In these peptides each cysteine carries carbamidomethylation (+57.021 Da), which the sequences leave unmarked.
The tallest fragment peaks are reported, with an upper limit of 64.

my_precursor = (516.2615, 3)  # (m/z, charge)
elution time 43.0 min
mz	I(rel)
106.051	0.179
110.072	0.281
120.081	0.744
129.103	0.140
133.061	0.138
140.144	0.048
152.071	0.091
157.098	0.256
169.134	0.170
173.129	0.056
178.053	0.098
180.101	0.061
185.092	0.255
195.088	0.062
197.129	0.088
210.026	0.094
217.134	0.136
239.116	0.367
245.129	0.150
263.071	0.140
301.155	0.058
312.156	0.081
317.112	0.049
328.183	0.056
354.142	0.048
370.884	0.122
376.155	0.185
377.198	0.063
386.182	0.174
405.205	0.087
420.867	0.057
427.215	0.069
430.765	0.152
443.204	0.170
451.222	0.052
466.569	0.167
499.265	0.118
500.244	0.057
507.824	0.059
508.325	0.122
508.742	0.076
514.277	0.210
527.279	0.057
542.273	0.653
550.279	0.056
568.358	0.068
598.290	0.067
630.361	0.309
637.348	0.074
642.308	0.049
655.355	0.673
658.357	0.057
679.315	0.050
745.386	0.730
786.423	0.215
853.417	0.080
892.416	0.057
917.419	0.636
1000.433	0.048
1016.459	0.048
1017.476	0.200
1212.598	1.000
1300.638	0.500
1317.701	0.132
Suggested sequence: THFGVLM[+15.9949]DLPRSAS [near certain]
Matched intensity: 54% | Cleavages seen: 8 of 13 | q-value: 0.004
Peak identities:
106.05	y1
630.36	y6
745.39	y7
892.42	y8
239.12	b2
386.18	b3
443.20	b4
542.27	b5
655.36	b6
328.18	b6^2+
917.42	b8
499.27	y5-H2O
500.24	y5-NH3
637.35	b6-H2O
853.42	b8-CH4SO
514.28	a5
129.10	int(GV-CO)
157.10	int(GV)
263.07	int(M[+15.9949]D)
376.16	int(LM[+15.9949]D)
110.07	Imm-H
120.08	Imm-F

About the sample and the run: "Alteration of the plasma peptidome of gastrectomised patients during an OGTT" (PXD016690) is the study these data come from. Organism: Homo sapiens. Note that the peptides were measured with no protease digestion. The instrument used was Q Exactive.